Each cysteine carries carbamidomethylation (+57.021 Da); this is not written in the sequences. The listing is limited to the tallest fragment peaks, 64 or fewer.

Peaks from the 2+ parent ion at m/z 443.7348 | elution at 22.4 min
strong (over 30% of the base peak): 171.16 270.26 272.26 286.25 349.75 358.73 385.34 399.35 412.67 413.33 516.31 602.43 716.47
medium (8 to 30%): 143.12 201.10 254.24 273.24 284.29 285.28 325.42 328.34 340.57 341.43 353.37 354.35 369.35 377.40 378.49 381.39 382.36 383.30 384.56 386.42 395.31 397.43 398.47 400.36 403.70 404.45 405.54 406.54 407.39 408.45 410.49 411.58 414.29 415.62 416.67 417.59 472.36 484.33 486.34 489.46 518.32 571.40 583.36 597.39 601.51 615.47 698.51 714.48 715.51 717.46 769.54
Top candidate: ATLEAESR[Label:13C(6)15N(4)] - 0.85
Elemental formula: C29[13C]6H61N7[15N]4O15; Error: +13.4 ppm; Share of listed intensity explained: 17%; Bonds covered: 6 of 7; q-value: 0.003; From protein: Desmoplakin (Dsp, E9Q557); Residues: 1853-1860; Taxon: Mus musculus
Peak identities: y2-H2O 254.24, y2 272.26, b3 286.25, y3-H2O 383.30, y7 2+ 408.45, y4 472.36, b5 486.34, b6-H2O 597.39, y5 601.51, b6 615.47, y6 714.48

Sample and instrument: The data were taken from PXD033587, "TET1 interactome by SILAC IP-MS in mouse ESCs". The sample was sourced from Mus musculus. Sample conditions: material: embryonic stem cells; silac mix: empty vector IP (light) vs Tet1 FLAG IP (heavy). Protein cleavage by trypsin. Fragmentation by CID; spectra measured on LTQ Orbitrap Velos. Low-resolution MS/MS; allow 0.5 m/z on fragment masses.